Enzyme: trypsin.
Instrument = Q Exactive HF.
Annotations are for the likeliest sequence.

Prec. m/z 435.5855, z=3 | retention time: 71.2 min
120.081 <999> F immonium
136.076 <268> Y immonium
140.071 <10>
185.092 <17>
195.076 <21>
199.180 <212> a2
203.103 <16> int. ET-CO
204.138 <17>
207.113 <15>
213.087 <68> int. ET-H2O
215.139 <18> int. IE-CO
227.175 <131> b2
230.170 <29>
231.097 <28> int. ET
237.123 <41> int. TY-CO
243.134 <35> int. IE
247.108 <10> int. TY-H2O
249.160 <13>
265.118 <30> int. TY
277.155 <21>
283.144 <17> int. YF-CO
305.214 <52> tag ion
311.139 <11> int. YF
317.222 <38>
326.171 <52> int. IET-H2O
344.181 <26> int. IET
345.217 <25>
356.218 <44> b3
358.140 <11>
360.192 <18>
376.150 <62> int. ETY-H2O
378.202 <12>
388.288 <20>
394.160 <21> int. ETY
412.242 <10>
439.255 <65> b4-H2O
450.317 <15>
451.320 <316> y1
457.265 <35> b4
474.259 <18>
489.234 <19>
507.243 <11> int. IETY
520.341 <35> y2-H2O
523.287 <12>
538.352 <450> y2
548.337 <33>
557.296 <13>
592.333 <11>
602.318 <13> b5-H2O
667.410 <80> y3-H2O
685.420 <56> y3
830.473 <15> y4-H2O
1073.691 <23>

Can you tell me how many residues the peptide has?
Peptide length = 8 residues.

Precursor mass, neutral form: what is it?
In daltons, 1303.735, from (m/z − 1.00728) × 3.

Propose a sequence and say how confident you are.
LIETYFSK(+304.21)
Confidence in the match: 99%
Alternative assignments: none

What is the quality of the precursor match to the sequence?
The mass error is -0.1 ppm, as the calculated m/z is 435.5856.

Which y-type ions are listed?
y1, y2 and y3.